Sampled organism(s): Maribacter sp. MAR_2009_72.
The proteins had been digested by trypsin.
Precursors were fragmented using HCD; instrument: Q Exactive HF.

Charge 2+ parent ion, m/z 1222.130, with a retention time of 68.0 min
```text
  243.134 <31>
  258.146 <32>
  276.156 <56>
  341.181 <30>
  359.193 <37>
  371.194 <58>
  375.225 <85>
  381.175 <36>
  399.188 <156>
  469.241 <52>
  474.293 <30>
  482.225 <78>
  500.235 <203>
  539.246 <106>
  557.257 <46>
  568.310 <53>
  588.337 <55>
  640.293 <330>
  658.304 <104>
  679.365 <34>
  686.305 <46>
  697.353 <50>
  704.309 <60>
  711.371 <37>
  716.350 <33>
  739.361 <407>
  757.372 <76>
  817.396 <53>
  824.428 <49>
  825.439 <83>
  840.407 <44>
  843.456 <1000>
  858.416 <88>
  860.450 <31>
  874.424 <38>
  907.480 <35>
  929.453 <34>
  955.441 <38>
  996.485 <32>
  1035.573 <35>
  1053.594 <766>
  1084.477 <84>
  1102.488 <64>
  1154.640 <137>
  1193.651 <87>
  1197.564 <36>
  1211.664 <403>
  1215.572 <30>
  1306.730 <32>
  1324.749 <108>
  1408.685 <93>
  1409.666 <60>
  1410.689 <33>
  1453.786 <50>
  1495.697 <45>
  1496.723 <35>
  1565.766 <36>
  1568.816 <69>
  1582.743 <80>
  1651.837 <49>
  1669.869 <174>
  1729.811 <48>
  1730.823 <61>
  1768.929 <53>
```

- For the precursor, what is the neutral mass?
  It is 2442.245 Da, since (m/z − 1.00728) × 2 gives that value.

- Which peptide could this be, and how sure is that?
  QSTVTGTVTDELGTPLPGTNVVEK (99%)

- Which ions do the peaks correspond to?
  EL internal = 243.134, y2-H2O+ = 258.146, y2+ = 276.156, TVTG internal = 359.193, y3+ = 375.225, b4-NH3+ = 399.188, PGTNV internal = 469.241, y4+ = 474.293, b5-NH3+ = 500.235, b6-NH3+ = 557.257, PGTNVV internal = 568.310, y5+ = 588.337, b7-NH3+ = 658.304, b8-NH3+ = 757.372, y8-H2O+ = 825.439, y8+ = 843.456, b9-NH3+ = 858.416, y10+ = 1053.594, b11-NH3+ = 1102.488, y11+ = 1154.640, y12-H2O+ = 1193.651, y12+ = 1211.664, b12-NH3+ = 1215.572, y13-H2O+ = 1306.730, y13+ = 1324.749, y14+ = 1453.786, y15+ = 1568.816, y16+ = 1669.869, y17+ = 1768.929

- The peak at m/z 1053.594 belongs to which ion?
  Peak at m/z 1053.594, assigned y10+: the last 10 residues (PLPGTNVVEK), charge 1+.

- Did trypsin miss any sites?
  None present.

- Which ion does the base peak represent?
  The signal at m/z 843.456 corresponds to y8+, namely the last 8 residues (PGTNVVEK), charge 1+.